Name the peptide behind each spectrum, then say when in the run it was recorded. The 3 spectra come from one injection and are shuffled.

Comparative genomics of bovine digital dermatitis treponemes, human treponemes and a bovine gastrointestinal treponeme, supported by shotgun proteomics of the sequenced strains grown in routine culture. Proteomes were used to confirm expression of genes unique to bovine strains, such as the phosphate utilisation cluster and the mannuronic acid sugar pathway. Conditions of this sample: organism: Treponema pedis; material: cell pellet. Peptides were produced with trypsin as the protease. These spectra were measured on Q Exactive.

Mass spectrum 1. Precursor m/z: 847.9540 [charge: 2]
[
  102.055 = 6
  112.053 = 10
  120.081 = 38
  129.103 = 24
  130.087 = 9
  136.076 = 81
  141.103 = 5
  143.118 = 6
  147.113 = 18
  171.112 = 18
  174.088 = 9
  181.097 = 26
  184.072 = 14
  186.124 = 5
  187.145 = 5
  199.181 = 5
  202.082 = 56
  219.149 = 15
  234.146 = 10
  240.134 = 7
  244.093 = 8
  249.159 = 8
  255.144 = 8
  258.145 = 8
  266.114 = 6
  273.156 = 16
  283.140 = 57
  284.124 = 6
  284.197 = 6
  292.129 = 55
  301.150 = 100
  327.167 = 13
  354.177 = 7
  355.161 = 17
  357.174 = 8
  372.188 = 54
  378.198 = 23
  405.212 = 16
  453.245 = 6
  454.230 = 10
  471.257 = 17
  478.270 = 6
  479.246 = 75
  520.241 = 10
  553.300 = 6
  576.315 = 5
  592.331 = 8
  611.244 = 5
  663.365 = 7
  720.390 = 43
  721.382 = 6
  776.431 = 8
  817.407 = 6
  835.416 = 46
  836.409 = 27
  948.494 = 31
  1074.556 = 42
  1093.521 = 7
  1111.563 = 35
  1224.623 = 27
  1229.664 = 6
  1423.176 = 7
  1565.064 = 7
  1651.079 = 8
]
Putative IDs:
1) NSVAVIYLN(+0.98)GAITGSSK | 0.99
Fragment annotation:
[
  102.055 = 6 (?)
  112.053 = 10 (?)
  120.081 = 38 (?)
  129.103 = 24 (y1-H2O)
  130.087 = 9 (y1-NH3)
  136.076 = 81 (Y immonium)
  141.103 = 5 (?)
  143.118 = 6 (int. VA-CO)
  147.113 = 18 (y1)
  171.112 = 18 (int. VA)
  174.088 = 9 (a2)
  181.097 = 26 (?)
  184.072 = 14 (b2-H2O)
  186.124 = 5 (?)
  187.145 = 5 (?)
  199.181 = 5 (?)
  202.082 = 56 (b2)
  219.149 = 15 (?)
  234.146 = 10 (y2)
  240.134 = 7 (int. SVA-H2O)
  244.093 = 8 (int. N(+0.98)GA)
  249.159 = 8 (?)
  255.144 = 8 (?)
  258.145 = 8 (int. SVA)
  266.114 = 6 (?)
  273.156 = 16 (a3)
  283.140 = 57 (b3-H2O)
  284.124 = 6 (b3-NH3)
  284.197 = 6 (int. AVI)
  292.129 = 55 (?)
  301.150 = 100 (b3)
  327.167 = 13 (?)
  354.177 = 7 (b4-H2O)
  355.161 = 17 (b4-NH3)
  357.174 = 8 (int. LN(+0.98)GA)
  372.188 = 54 (b4)
  378.198 = 23 (y4)
  405.212 = 16 (?)
  453.245 = 6 (b5-H2O)
  454.230 = 10 (b5-NH3)
  471.257 = 17 (b5)
  478.270 = 6 (?)
  479.246 = 75 (y5)
  520.241 = 10 (?)
  553.300 = 6 (?)
  576.315 = 5 (?)
  592.331 = 8 (y6)
  611.244 = 5 (?)
  663.365 = 7 (y7)
  720.390 = 43 (y8)
  721.382 = 6 (?)
  776.431 = 8 (?)
  817.407 = 6 (y9-H2O)
  835.416 = 46 (y9)
  836.409 = 27 (?)
  948.494 = 31 (y10)
  1074.556 = 42 (?)
  1093.521 = 7 (?)
  1111.563 = 35 (y11)
  1224.623 = 27 (?)
  1229.664 = 6 (?)
  1423.176 = 7 (?)
  1565.064 = 7 (?)
  1651.079 = 8 (?)
]
Retention time: 51.3 min

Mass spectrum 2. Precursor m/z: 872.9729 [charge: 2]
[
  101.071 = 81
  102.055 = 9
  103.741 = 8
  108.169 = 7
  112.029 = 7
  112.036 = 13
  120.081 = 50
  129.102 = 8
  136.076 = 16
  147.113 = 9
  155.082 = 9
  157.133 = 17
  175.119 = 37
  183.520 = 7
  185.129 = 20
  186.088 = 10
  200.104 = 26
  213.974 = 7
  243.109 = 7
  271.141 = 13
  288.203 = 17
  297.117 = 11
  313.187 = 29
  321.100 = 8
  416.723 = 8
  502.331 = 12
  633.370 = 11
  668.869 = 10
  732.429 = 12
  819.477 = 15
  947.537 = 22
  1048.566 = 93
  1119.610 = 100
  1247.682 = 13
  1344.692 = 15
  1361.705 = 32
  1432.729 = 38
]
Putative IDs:
1) LAQANQATQSVMTLLR | 0.99
Fragment annotation:
[
  101.071 = 81 (Q immonium)
  102.055 = 9 (?)
  103.741 = 8 (?)
  108.169 = 7 (?)
  112.029 = 7 (?)
  112.036 = 13 (?)
  120.081 = 50 (?)
  129.102 = 8 (?)
  136.076 = 16 (?)
  147.113 = 9 (?)
  155.082 = 9 (?)
  157.133 = 17 (a2)
  175.119 = 37 (y1)
  183.520 = 7 (?)
  185.129 = 20 (b2)
  186.088 = 10 (int. AN)
  200.104 = 26 (int. AQ)
  213.974 = 7 (?)
  243.109 = 7 (int. NQ)
  271.141 = 13 (int. AQA)
  288.203 = 17 (y2)
  297.117 = 11 (?)
  313.187 = 29 (b3)
  321.100 = 8 (?)
  416.723 = 8 (?)
  502.331 = 12 (y4)
  633.370 = 11 (y5)
  668.869 = 10 (?)
  732.429 = 12 (?)
  819.477 = 15 (y7)
  947.537 = 22 (y8)
  1048.566 = 93 (y9)
  1119.610 = 100 (y10)
  1247.682 = 13 (y11)
  1344.692 = 15 (y12-NH3)
  1361.705 = 32 (y12)
  1432.729 = 38 (?)
]
Retention time: 54.5 min

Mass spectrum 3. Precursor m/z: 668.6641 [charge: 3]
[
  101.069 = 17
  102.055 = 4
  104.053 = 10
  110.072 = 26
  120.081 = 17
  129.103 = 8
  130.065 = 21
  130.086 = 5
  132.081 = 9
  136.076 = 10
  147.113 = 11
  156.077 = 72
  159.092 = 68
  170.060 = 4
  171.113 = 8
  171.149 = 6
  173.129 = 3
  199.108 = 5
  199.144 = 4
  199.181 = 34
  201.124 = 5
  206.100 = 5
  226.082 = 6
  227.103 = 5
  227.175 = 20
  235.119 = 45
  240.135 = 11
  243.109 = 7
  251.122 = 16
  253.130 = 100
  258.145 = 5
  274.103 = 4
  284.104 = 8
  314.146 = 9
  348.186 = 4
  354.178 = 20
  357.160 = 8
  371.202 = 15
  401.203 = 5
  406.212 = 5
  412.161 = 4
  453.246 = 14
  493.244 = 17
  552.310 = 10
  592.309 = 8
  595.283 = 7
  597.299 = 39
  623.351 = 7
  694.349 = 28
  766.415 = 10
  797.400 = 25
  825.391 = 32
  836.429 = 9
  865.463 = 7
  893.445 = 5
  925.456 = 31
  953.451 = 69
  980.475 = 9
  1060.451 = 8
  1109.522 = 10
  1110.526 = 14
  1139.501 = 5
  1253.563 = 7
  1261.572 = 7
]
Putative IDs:
1) VDRPEPMQWNQAVVTPH | 0.99
Fragment annotation:
[
  101.069 = 17 (?)
  102.055 = 4 (E immonium)
  104.053 = 10 (M immonium)
  110.072 = 26 (H immonium)
  120.081 = 17 (?)
  129.103 = 8 (?)
  130.065 = 21 (?)
  130.086 = 5 (?)
  132.081 = 9 (?)
  136.076 = 10 (?)
  147.113 = 11 (?)
  156.077 = 72 (y1)
  159.092 = 68 (W immonium)
  170.060 = 4 (?)
  171.113 = 8 (int. AV)
  171.149 = 6 (int. VV-CO)
  173.129 = 3 (int. VT-CO)
  199.108 = 5 (int. TP)
  199.144 = 4 (int. VV)
  199.181 = 34 (?)
  201.124 = 5 (int. VT)
  206.100 = 5 (?)
  226.082 = 6 (?)
  227.103 = 5 (int. PE)
  227.175 = 20 (?)
  235.119 = 45 (y2-H2O)
  240.135 = 11 (?)
  243.109 = 7 (int. NQ)
  251.122 = 16 (?)
  253.130 = 100 (y2)
  258.145 = 5 (?)
  274.103 = 4 (?)
  284.104 = 8 (?)
  314.146 = 9 (int. NQA)
  348.186 = 4 (?)
  354.178 = 20 (y3)
  357.160 = 8 (int. PMQ)
  371.202 = 15 (b3)
  401.203 = 5 (?)
  406.212 = 5 (?)
  412.161 = 4 (?)
  453.246 = 14 (y4)
  493.244 = 17 (?)
  552.310 = 10 (y5)
  592.309 = 8 (?)
  595.283 = 7 (?)
  597.299 = 39 (b5)
  623.351 = 7 (y6)
  694.349 = 28 (b6)
  766.415 = 10 (?)
  797.400 = 25 (a7)
  825.391 = 32 (b7)
  836.429 = 9 (?)
  865.463 = 7 (?)
  893.445 = 5 (?)
  925.456 = 31 (a8)
  953.451 = 69 (b8)
  980.475 = 9 (?)
  1060.451 = 8 (?)
  1109.522 = 10 (?)
  1110.526 = 14 (?)
  1139.501 = 5 (?)
  1253.563 = 7 (b10)
  1261.572 = 7 (?)
]
Retention time: 44.3 min